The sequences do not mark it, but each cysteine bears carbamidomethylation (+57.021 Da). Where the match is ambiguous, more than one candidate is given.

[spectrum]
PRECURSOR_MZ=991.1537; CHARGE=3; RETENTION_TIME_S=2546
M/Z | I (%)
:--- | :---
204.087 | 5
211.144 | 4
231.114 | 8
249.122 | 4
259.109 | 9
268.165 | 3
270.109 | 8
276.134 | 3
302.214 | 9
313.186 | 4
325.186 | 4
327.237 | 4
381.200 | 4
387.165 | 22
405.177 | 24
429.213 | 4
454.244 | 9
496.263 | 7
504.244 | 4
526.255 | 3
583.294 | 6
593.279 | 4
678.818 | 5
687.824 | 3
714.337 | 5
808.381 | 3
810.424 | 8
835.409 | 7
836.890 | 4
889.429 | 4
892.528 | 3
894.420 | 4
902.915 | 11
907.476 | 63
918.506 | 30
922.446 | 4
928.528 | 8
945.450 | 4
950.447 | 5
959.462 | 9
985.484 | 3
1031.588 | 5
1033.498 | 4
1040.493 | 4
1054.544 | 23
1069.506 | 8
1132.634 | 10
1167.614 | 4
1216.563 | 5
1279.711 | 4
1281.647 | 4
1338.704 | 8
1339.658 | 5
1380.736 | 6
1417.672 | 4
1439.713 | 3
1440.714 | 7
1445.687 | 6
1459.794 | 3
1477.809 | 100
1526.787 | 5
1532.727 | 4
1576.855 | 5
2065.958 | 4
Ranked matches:
  SRHPDLESFFGTASTGNIFPGGLSPSHR	99%
Modified residues: none; Molecular formula: C131H195N39O41; Mass error: +0.7 ppm; Neutral mass: 2970.439 Da; Residues whose order the peaks leave open: S1-H3, P4-D5, L6-E7, G11-T12, G21-L23, P25-R28
Fragment ions:
907.48  y9+
1054.54  y10+
902.92  b17++
454.24  y9++
959.46  b18++
1069.51  b9+
1338.70  y13+
810.42  y8+
231.11  b4-NH3++
496.26  y4+
835.41  b7+
583.29  y5+
1445.69  b13+
714.34  b13-H2O++
950.45  b18-H2O++
1526.79  y15+
1216.56  b10+
678.82  b12-H2O++
1167.61  y11+
593.28  b5+
922.45  b8+
836.89  b16-H2O++
1281.65  y12+
325.19  int. PGGL
1532.73  b14+
894.42  b17-NH3++
381.20  b3+
687.82  b12++
526.26  b9-H2O++
808.38  b15-H2O++
985.48  parent-NH3+++
1439.71  y14+

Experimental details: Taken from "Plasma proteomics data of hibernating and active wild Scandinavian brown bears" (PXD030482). The sample was sourced from Ursus arctos arctos. Digested with trypsin. The measurements used Q Exactive HF as the mass spectrometer and HCD for fragmentation.